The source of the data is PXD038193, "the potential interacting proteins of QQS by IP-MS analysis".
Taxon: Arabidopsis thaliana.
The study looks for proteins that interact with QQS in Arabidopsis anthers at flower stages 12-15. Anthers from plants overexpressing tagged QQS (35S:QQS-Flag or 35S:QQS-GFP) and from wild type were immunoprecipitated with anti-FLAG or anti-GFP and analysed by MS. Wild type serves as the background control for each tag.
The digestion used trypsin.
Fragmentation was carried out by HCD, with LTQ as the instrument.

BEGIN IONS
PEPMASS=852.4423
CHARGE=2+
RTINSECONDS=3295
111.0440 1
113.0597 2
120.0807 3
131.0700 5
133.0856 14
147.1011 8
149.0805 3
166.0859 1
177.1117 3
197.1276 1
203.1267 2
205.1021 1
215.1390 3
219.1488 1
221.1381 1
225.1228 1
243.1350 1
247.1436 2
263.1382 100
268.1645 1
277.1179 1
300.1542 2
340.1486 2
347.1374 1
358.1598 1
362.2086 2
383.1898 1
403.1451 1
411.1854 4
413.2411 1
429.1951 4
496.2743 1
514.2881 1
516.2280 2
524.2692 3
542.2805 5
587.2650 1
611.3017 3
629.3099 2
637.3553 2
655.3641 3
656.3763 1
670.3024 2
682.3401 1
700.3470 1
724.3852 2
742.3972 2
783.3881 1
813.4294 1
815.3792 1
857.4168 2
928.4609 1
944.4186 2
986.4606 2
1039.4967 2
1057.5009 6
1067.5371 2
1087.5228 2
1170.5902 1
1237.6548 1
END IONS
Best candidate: ELDALLSDEALATVPF, 0.99
Modified residues: none; Calculated monoisotopic mass: 1702.8665 Da; Mass error: +2.1 ppm; Termini: one end was not made by the enzyme
Peaks accounted for: immonium F = 120.0807, y1 = 166.0859, VP internal = 197.1276, a2 = 215.1390, b2-H2O = 225.1228, b2 = 243.1350, y2 = 263.1382, LDA internal = 300.1542, b3-H2O = 340.1486, b3 = 358.1598, y3 = 362.2086, SDEA internal = 403.1451, b4-H2O = 411.1854, LDAL internal = 413.2411, b4 = 429.1951, a5 = 514.2881, b5-H2O = 524.2692, b5 = 542.2805, b6-H2O = 637.3553, b6 = 655.3641, b7-H2O = 724.3852, b7 = 742.3972, b8 = 857.4168, b9 = 986.4606, b10-H2O = 1039.4967, b10 = 1057.5009, b11 = 1170.5902